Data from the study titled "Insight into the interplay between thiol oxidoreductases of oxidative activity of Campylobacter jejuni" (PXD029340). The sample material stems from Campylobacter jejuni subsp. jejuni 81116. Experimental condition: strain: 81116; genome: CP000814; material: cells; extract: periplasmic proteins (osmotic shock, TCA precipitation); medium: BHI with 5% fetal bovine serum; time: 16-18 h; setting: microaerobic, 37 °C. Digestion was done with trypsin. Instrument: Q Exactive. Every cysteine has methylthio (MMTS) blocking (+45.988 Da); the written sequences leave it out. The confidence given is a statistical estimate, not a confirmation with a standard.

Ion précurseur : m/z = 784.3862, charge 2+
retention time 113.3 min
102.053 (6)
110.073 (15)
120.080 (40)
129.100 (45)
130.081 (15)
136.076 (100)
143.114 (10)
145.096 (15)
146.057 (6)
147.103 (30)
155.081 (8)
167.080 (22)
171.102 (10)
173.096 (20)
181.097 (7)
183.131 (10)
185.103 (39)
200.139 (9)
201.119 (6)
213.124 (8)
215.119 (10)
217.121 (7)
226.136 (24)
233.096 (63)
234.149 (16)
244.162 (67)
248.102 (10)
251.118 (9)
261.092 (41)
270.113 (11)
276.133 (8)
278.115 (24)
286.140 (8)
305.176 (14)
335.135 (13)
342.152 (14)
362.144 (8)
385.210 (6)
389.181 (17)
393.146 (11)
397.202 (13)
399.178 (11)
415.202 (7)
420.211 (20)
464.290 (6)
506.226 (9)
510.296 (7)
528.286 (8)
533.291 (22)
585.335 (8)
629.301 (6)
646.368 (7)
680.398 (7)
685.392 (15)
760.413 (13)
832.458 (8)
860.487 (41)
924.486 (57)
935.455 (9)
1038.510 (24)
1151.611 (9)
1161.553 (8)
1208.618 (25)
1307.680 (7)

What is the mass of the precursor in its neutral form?
It comes to 1566.758 Da, via (m/z − 1.00728) × 2.

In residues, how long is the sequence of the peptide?
Peptide length = 14 residues.

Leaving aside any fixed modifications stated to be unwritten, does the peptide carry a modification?
No modifications to list.

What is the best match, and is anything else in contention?
EMVGLDYNIIDASK
Reliability: secure, 99%

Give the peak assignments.
136.08: Imm-Y
217.12: y2-NH3
233.10: a2
234.15: y2
261.09: b2
286.14: int GLD
342.15: b3-H2O
385.21: int VGLD
399.18: b4-H2O
420.21: y4
506.23: int LDYN
533.29: y5
646.37: y6
760.41: y7
1038.51: y9
1151.61: y10
1208.62: y11
1307.68: y12

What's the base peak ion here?
m/z 136.076 = Imm-Y; the immonium ion of tyrosine.

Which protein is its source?
Heterodisulfide reductase subunit B (D0Y30_06235, A0A5T2BIB8), residues 270 to 283; number of other genes with the same peptide: 11.

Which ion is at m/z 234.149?
Peak m/z 234.149 -> y2: the last 2 residues (SK), charge 1+.

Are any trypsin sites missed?
It has none.